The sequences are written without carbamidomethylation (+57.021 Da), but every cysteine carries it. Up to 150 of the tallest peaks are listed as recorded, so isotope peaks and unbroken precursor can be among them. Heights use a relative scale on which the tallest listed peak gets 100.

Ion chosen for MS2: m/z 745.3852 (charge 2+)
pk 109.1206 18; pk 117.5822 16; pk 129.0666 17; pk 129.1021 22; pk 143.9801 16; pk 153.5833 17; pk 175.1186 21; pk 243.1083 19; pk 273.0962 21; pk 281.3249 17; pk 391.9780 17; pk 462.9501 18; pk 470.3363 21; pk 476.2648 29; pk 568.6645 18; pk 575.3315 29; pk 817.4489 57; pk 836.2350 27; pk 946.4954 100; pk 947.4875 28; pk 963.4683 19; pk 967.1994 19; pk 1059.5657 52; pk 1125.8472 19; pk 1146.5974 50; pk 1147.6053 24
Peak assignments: y1 +R (175.1186) | y4 +MGL (476.2648) | y5 +V (575.3315) | y7 +EI (817.4489) | y8 +E (946.4954) | y9 +L (1059.5657) | y10 +S (1146.5974) | b2 +AG (129.0666) | b3 +N (243.1083) | y10 isotope (1147.6053)
Proposed sequence: AGNTSLEEIVMGLR
ID confidence: 99%
Precursor error: -3.2 ppm; Intensity explained: 56%; Cleavages seen: 9 of 13; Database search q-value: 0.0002; Protein's organism: Nitrospira moscoviensis; Residues whose order the peaks leave open: A1-G2, E8-I9, M11-L13

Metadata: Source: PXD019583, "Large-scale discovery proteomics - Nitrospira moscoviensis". The biological source of the sample is Nitrospira moscoviensis. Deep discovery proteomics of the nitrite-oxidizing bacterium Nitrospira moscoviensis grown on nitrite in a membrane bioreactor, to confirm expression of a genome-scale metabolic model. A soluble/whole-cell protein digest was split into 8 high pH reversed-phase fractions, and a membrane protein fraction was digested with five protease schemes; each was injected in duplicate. Sample details: run type: fraction series; strain: M-1; genome: NZ_CP011801.1; material: cells; medium: NOB mineral salts medium with nitrite; setting: membrane bioreactor, steady state; extract: soluble protein fraction, high pH reversed-phase fractionated; fraction: high pH fraction 5. The proteins had been digested by trypsin. Data were collected on Q Exactive.